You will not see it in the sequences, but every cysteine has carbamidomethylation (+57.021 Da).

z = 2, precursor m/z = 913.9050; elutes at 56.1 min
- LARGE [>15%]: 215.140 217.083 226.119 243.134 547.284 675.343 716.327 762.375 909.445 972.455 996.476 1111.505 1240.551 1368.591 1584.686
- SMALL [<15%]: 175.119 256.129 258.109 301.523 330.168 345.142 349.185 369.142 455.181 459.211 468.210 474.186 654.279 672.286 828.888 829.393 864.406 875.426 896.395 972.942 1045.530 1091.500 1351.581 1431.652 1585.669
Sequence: IESEQEDSFSQPTSSR
Confidence in the match: very strong
Lower-ranked matches: nothing close
Modified residues: none
Calculated monoisotopic mass: 1825.7966 Da
Precursor mass error: -0.6 ppm
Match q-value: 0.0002
Protein's organism: Gallus gallus
Fragment matches:
ion	m/z
y1	175.119
a2	215.140
int. ES	217.083
int. QP	226.119
b2	243.134
int. EQ	258.109
b3	330.168
int. SEQ	345.142
y3	349.185
b4	459.211
int. ESEQ	474.186
y5	547.284
y6	675.343
y7	762.375
y8	909.445
y9	996.476
y10	1111.505
y11	1240.551
y12-NH3	1351.581
y14	1584.686

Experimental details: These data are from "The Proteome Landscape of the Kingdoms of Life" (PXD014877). The sample: organism: Gallus gallus; fraction: high-pH fraction 7. Proteins were proteolysed with trypsin. Instrument: Q Exactive; fragmentation: HCD.